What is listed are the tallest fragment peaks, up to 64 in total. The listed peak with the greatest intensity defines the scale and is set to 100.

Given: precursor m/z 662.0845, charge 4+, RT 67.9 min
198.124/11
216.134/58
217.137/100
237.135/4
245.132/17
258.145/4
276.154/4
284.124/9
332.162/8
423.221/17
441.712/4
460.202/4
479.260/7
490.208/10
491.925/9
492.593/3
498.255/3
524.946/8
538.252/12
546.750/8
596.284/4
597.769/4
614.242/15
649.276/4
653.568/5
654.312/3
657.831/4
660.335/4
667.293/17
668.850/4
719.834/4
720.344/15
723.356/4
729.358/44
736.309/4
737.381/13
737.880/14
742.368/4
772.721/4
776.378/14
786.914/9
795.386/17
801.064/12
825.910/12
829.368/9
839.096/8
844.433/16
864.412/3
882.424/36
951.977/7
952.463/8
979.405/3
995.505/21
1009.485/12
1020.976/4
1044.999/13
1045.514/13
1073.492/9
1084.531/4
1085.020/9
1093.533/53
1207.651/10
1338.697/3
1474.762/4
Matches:
  MISKPADSQDVHELVLSKEDFEK: 0.99
Mods: none; Molecular formula: C115H185N29O40S; Theoretical neutral mass: 2644.3054 Da; Intensity explained: 84%; Bonds covered: 19 of 22; Observed mass: 2644.309 Da
Ions assigned: 198.124: internal-SK-H2O; 216.134: internal-SK; 217.137: a2; 237.135: internal-VH; 245.132: b2; 258.145: y2-H2O; 276.154: y2; 284.124: internal-PAD; 332.162: b3; 423.221: y3; 441.712: y7++; 460.202: internal-SKED; 479.260: internal-VHEL; 491.925: y12+++; 498.255: y8++; 524.946: y13+++; 538.252: y4; 614.242: internal-PADSQD; 649.276: y5-H2O; 657.831: precursor-NH3++++; 667.293: y5; 668.850: y11++; 719.834: b13++; 729.358: y19+++; 737.381: y12++; 737.880: y12++ 13C; 776.378: b14++; 786.914: y13++; 795.386: y6; 801.064: y21+++; 825.910: b15++; 844.433: y14++; 864.412: y7-H2O; 882.424: y7; 951.977: y16++; 995.505: y8; 1009.485: y17++; 1044.999: y18++; 1073.492: b10; 1084.531: y19-H2O++; 1085.020: y19-NH3++; 1093.533: y19++; 1207.651: y10

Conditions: Sample source (organism): Homo sapiens. Conditions of this sample: strain: LoVo. The protein sample was treated with trypsin for digestion. These are HCD spectra.